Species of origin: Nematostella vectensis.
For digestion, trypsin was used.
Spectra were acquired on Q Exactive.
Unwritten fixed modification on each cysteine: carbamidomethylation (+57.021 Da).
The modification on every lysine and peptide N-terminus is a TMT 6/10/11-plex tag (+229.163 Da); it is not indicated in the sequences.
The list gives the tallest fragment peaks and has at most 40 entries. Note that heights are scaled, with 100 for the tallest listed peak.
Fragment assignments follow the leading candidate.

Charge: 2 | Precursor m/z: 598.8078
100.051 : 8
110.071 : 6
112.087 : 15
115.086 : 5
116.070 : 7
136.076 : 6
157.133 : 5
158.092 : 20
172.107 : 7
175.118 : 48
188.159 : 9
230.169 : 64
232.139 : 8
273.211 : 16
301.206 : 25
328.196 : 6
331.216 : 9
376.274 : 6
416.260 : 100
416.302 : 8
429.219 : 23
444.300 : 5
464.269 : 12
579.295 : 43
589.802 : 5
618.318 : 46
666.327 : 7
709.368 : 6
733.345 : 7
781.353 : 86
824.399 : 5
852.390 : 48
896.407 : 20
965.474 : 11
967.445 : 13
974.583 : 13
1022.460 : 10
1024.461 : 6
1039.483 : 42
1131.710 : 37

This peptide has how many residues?
A total of 9 residues.

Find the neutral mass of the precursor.
It comes to 1195.601 Da, via (m/z − 1.00728) × 2.

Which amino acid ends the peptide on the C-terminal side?
R, that is, arginine.

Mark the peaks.
175.118 (y1 +R); 232.139 (y2 +G); 416.260 (y4 +AI); 618.318 (y6 +SD); 733.345 (y7 +D); 896.407 (y8 +Y); 301.206 (b1 +A); 464.269 (b2 +Y); 579.295 (b3 +D); 666.327 (b4 +S); 781.353 (b5 +D); 852.390 (b6 +A); 965.474 (b7 +I); 158.092 (y1-NH3); 328.196 (y3-NH3); 273.211 (a1); 824.399 (a6); 589.802 (prec-H2O++); 112.087 (Imm-R-NH3); 136.076 (Imm-Y); 230.169 (tag ion)

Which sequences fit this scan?
- AYDSDAIGR: 0.99

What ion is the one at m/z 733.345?
m/z 733.345 is due to y7, that is, the last 7 residues (DSDAIGR), charge 1+.

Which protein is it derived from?
ZZ-type domain-containing protein (NEMVEDRAFT_v1g85254, A7RKW6), residues 94 to 102.

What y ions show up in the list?
y1, y2, y4, y6, y7 and y8.